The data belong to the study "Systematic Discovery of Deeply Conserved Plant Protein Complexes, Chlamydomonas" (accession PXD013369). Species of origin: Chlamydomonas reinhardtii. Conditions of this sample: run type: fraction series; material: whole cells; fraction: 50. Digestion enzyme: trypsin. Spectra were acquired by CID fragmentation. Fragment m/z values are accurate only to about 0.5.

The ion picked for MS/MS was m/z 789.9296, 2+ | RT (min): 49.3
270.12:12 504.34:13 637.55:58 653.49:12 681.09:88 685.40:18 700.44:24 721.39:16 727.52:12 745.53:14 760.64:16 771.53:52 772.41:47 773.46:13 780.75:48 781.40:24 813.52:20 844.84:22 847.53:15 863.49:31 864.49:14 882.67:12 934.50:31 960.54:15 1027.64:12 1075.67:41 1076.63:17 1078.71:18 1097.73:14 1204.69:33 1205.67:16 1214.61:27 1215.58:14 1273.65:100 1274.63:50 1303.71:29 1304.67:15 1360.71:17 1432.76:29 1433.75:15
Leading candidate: RPYAVILFDEVEK, almost certain, 99%
Calculated mass: 1577.8453 Da
Precursor error: -0.4 ppm
Cleavages seen: 7 of 12
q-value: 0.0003
Protein match: Clp R domain-containing protein (CHLRE_02g090850v5, A0A2K3E193)
Position in protein: 774-786
Taxon: Chlamydomonas reinhardtii
Marked peaks:
270.12 12 none
504.34 13 y4
637.55 58 none
653.49 12 none
681.09 88 none
685.40 18 none
700.44 24 b6
721.39 16 none
727.52 12 none
745.53 14 none
760.64 16 none
771.53 52 none
772.41 47 none
773.46 13 none
780.75 48 precursor-H2O++
781.40 24 none
813.52 20 b7
844.84 22 none
847.53 15 none
863.49 31 none
864.49 14 none
882.67 12 none
934.50 31 none
960.54 15 b8
1027.64 12 none
1075.67 41 b9
1076.63 17 b9 isotope
1078.71 18 none
1097.73 14 none
1204.69 33 b10
1205.67 16 b10 isotope
1214.61 27 none
1215.58 14 none
1273.65 100 none
1274.63 50 none
1303.71 29 b11
1304.67 15 b11 isotope
1360.71 17 none
1432.76 29 b12
1433.75 15 b12 isotope